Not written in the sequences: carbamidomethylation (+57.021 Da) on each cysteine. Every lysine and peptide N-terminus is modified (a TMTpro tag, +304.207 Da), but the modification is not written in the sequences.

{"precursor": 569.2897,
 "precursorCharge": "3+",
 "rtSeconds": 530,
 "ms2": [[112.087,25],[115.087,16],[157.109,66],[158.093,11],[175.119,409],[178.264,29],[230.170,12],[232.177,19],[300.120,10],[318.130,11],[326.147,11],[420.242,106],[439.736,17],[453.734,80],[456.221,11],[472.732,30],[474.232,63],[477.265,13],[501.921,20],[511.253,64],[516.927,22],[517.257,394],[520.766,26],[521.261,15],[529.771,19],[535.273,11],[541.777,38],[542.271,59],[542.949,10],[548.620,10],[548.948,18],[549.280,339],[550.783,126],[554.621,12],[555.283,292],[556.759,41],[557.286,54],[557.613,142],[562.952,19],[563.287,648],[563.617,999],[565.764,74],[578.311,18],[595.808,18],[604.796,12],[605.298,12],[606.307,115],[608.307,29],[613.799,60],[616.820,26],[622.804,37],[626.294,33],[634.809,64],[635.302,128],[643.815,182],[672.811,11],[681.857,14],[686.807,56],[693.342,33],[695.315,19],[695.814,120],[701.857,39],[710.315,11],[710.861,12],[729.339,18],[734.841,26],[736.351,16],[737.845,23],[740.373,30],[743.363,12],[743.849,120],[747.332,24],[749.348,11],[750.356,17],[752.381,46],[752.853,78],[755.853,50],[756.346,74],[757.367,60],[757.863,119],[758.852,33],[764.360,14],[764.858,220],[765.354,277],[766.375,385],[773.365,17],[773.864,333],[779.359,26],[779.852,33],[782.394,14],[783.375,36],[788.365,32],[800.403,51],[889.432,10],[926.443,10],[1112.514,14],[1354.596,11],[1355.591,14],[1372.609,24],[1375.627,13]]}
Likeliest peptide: DGESGRP(ox)GRP(ox)GER, likely, 70%; or something unlisted, long shot, 30%
Measured neutral mass: 1704.847 Da
Fragment matches:
m/z 563.617: precursor-NH3+++
m/z 563.287: precursor-H2O+++
m/z 175.119: y1+
m/z 766.375: b12++
m/z 643.815: y12++
m/z 635.302: y12-NH3++
m/z 550.783: y10++
m/z 757.863: b12-NH3++
m/z 606.307: b3+
m/z 420.242: b1+
m/z 453.734: b6++
m/z 157.109: y1-H2O+
m/z 634.809: y12-H2O++
m/z 474.232: y4+
m/z 757.367: b12-H2O++
m/z 542.271: y10-NH3++
m/z 800.403: y7+
m/z 701.857: b11++
m/z 541.777: y10-H2O++
m/z 783.375: y7-NH3+
m/z 626.294: int. P(ox)GRP(ox)GE
m/z 693.342: b4+
m/z 608.307: b9-NH3++
m/z 616.820: b9++
m/z 112.087: imm R-NH3
m/z 578.311: a3+
m/z 750.356: b5+
m/z 782.394: y7-H2O+
m/z 477.265: b2+
m/z 456.221: y4-H2O+
m/z 158.093: y1-NH3+
m/z 889.432: b6-NH3+
m/z 300.120: int. P(ox)GE

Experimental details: The sample is from Mus musculus. Sample details: material: heart. The peptides come from proteins digested with trypsin. Acquisition details: instrument Orbitrap Fusion Lumos, fragmentation HCD.